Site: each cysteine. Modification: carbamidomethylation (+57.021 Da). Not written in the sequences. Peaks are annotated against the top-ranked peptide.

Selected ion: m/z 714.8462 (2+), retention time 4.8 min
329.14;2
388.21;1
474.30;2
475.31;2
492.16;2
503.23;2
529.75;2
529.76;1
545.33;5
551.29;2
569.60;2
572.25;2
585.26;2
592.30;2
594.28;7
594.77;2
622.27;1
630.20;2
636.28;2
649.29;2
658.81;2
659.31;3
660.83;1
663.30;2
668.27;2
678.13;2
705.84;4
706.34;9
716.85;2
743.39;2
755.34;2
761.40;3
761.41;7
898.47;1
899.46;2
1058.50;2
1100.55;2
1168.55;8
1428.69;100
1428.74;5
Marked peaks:
  474.30 y4
  545.33 y5
  761.41 y7
  898.47 y8
  1058.50 y9
  529.76 y9^2+
  668.27 b5
  1168.55 y10-H2O
  585.26 y10-NH3^2+
  649.29 y11-H2O^2+
  705.84 precursor-H2O^2+
  706.34 precursor-NH3^2+
  1428.69 precursor
Best candidate: LEQCHSEASVLR
Assignment confidence: fairly confident, 90%
Close rivals: none found
Molecular formula: C58H97N19O21S; Theoretical neutral mass: 1427.6827 Da; Mass error: -3.4 ppm; Organism: Mus musculus; Precursor neutral mass: 1427.678 Da; Stretches of unproven order: L1-Q3, S6-E7, S9-R12

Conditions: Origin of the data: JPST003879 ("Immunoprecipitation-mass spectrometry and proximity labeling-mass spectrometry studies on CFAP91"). Organism of origin: Mus musculus. Recorded for this sample: method: nanoLC-MS/MS, timsTOF Pro. Protease used: trypsin.